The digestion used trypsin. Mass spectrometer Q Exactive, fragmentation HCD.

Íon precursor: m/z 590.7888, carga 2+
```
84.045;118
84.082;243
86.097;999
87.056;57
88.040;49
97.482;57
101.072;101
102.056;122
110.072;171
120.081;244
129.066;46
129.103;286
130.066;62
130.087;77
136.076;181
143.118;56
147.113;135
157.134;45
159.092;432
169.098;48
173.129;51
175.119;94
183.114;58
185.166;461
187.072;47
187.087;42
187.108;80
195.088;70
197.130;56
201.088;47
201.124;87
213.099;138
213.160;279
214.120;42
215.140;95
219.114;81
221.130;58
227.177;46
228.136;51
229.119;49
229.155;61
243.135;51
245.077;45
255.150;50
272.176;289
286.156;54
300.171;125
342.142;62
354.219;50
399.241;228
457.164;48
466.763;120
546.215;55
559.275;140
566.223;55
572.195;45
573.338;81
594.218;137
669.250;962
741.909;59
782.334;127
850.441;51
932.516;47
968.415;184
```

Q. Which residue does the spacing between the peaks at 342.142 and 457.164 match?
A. The spacing comes out at 115.022. That corresponds to aspartate (D), residue mass 115.027.

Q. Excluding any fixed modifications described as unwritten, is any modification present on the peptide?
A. No, none to report.

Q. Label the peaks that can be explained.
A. 213.099 y2, 342.142 y3, 457.164 y4, 572.195 y5, 669.250 y6, 782.334 y7, 968.415 y8, 213.160 b2, 399.241 b3, 195.088 y2-H2O, 185.166 a2, 245.077 internal DE, 272.176 internal WI-CO, 286.156 internal VW, 300.171 internal WI, 594.218 internal PDDEH, 84.045 E-H2O immonium, 86.097 L/I immonium, 88.040 D immonium, 102.056 E immonium, 110.072 H immonium, 159.092 W immonium

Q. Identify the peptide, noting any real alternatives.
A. LVWIPDDEHG
Confidence: 0.99

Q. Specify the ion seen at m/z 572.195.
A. The identity of the m/z 572.195 peak is y5: the last 5 residues (DDEHG), charge 1+.

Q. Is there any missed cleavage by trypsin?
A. Missed sites: 0.

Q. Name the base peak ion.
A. At m/z 86.097 the ion is L/I immonium, which denotes the immonium ion of leucine or isoleucine.